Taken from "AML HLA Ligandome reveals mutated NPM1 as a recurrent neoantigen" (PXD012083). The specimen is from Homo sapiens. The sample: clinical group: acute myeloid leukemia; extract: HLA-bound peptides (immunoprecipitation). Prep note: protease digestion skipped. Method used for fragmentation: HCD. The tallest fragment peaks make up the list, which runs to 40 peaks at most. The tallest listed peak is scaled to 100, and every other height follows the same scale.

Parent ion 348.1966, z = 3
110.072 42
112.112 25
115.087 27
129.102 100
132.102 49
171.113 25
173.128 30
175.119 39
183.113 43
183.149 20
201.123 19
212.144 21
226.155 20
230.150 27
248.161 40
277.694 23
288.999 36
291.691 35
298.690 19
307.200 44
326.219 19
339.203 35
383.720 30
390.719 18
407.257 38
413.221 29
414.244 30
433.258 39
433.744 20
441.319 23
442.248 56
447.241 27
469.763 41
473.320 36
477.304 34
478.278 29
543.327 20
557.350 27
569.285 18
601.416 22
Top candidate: SQRQGRPTL (98%)
Mods: none
Theoretical neutral mass: 1041.5679 Da
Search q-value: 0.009
Protein match: TBC1 domain family member 22A (TBC1D22A, Q8WUA7)
Position in protein: 106-114
Taxon: Homo sapiens
Precursor neutral mass: 1041.568 Da
Stretches of unproven order: R3-Q4, G5-T8
Fragment assignments:
132.102 → y1+
414.244 → y7++
447.241 → b8-H2O++
469.763 → y8-NH3++
478.278 → y8++
543.327 → y5+